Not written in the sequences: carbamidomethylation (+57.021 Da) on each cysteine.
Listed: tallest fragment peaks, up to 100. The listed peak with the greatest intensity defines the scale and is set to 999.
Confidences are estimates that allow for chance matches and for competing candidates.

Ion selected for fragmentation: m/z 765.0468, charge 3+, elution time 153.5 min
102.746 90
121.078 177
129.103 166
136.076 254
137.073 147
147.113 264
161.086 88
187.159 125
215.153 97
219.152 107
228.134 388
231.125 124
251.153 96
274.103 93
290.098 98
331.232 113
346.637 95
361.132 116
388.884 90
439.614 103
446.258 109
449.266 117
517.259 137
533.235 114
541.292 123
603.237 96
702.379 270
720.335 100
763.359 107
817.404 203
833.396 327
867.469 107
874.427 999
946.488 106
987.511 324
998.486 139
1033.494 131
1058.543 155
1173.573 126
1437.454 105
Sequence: VQLAEEYLSSDALGDANADAIK
How sure: 99%
PTMs: none | Monoisotopic mass: 2292.1121 Da | Precursor mass error: +2.8 ppm | Share of listed intensity explained: 65% | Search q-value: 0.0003 | Source protein: Ribulose bisphosphate carboxylase/oxygenase activase, chloroplastic (LOC112290569, A9RES5) | Position in protein: 409-430 | Protein's organism: Physcomitrium patens | Observed mass: 2292.119 Da | Order not shown by the fragments: V1-Q2, L3-E5, E6-Y7, A16-A18, A20-I21
Peaks accounted for: y9 874.43, b2 228.13, b7 833.40, y10 987.51, y7 702.38, y1 147.11, imm. Y 136.08, y8 817.40, y1-18 129.10, y11 1058.54, y20^2 1033.49, y12 1173.57, b5 541.29, int SSDA 361.13, y3 331.23, y4 446.26, b8 946.49, int SSD 290.10, int SDA 274.10

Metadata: The specimen is from Physcomitrium patens. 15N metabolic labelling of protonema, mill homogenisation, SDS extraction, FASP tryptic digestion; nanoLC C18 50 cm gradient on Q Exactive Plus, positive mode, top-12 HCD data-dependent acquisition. The sample: material: protonema; treatment: high light; time: 1 h; mixed genotypes: wild type background (plastid roGFP2 sensor line) and gr1 knockout. Proteolytic enzyme: trypsin. Ions fragmented via HCD.